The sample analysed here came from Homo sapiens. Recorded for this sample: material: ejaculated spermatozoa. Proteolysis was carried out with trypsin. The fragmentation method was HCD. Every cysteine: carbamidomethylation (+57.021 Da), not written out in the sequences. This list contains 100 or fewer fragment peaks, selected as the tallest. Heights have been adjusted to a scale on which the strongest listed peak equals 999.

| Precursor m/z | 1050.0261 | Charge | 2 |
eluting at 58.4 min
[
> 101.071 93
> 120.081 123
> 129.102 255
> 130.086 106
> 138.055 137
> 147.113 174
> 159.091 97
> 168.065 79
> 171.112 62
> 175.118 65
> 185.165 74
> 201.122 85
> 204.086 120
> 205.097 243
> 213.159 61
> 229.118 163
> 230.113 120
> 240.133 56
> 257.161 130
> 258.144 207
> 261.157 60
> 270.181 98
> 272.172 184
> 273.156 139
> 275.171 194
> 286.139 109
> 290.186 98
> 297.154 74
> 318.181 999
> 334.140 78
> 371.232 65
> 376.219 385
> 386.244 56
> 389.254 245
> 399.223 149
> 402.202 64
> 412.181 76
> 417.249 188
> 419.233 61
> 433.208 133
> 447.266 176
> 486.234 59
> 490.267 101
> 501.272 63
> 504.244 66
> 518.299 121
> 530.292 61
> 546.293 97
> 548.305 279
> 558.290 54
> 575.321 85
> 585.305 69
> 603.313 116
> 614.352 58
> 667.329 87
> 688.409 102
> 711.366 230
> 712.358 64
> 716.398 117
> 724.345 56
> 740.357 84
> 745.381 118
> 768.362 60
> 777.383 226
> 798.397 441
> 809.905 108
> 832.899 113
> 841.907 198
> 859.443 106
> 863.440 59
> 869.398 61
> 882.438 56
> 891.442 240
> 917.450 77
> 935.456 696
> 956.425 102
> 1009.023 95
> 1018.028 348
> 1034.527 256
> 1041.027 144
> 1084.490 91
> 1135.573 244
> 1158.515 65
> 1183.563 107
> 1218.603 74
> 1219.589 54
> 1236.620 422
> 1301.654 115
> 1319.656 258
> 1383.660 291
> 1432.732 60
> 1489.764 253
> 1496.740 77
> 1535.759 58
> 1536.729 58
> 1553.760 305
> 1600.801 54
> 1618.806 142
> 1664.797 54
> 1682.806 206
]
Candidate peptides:
* FGIVEGLM[Oxidation]TTVHSYTATQK	99%
Theoretical neutral mass: 2098.0405 Da | Mass error: -1.4 ppm | Explained intensity: 79% | Protein: Glyceraldehyde-3-phosphate dehydrogenase, testis-specific (GAPDHS, O14556) | Location: 240-258 | Observed mass: 2098.038 Da | Residues the ladder does not order: F1-G2, T15-A16
Peak assignments:
mz,ion
147.113,y1
275.171,y2
376.219,y3
548.305,y5
711.366,y6
798.397,y7
935.456,y8
1034.527,y9
1135.573,y10
1236.620,y11
1383.660,y12
1496.740,y13
1553.760,y14
777.383,y14++
1682.806,y15
841.907,y15++
891.442,y16++
205.097,b2
318.181,b3
417.249,b4
546.293,b5
603.313,b6
716.398,b7
863.440,b8
1301.654,b12
129.102,y1-H2O
130.086,y1-NH3
257.161,y2-H2O
258.144,y2-NH3
530.292,y5-H2O
917.450,y8-H2O
1218.603,y11-H2O
1219.589,y11-NH3
1319.656,y12-CH4SO
1432.732,y13-CH4SO
740.357,y13-NH3++
1489.764,y14-CH4SO
1535.759,y14-H2O
1536.729,y14-NH3
745.381,y14-CH4SO++
1618.806,y15-CH4SO
1664.797,y15-H2O
809.905,y15-CH4SO++
832.899,y15-H2O++
859.443,y16-CH4SO++
882.438,y16-H2O++
585.305,b6-H2O
290.186,a3
389.254,a4
518.299,a5
575.321,a6
1018.028,p-CH4SO++
1041.027,p-H2O++
171.112,int(GI)
185.165,int(IV-CO)
201.122,int(TV)
213.159,int(IV)
229.118,int(VE)
230.113,int(TQ)
270.181,int(GIV)
286.139,int(VEG)
399.223,int(GIVE)
101.071,Imm-Q
120.081,Imm-F